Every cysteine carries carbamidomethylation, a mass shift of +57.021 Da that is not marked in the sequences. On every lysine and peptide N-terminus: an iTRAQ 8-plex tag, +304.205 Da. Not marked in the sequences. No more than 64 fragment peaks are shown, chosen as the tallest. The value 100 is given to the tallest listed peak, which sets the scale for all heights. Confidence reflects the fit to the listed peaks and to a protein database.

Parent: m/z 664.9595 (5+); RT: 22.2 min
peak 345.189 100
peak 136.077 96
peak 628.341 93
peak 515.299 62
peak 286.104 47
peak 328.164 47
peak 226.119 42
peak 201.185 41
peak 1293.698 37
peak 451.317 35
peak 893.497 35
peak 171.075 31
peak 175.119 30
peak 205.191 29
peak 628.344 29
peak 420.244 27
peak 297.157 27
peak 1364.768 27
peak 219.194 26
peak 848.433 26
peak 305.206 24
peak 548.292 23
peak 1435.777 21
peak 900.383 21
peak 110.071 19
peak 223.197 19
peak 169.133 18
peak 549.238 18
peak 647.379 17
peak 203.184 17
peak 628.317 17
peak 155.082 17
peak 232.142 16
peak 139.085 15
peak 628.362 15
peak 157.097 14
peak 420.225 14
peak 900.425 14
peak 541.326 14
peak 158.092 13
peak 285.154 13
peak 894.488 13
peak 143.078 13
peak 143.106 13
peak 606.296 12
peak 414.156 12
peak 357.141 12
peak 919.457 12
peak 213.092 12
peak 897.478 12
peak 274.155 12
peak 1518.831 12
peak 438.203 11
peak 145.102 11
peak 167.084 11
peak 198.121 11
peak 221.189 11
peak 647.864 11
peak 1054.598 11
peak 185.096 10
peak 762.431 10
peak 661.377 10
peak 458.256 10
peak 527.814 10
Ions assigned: 451.317 [y1 +K], 893.497 [y5], 541.326 [b5^2], 647.379 [b7^2 +PD], 1364.768 [b8 +A], 1435.777 [b9 +A], 897.478 [b12^2 +TEQ], 1518.831 [b10-H2O]
Peptide call: KGEGTPDAATEQAAPQAPVPSEEK - 0.70; else M[Oxidation]AADAASPGTKTPTGHQRPQAPRHGR - 0.15
The fragments do not clearly separate these candidates.
Neutral mass: 3319.761 Da

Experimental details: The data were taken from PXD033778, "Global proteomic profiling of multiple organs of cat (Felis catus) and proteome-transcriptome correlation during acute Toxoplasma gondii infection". The sample derives from Felis catus. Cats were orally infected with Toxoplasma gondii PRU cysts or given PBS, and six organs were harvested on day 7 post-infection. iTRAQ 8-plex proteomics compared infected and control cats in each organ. Sample details: time: 7 days post-infection. Proteolysis was carried out with trypsin. Spectrometer: TripleTOF 5600.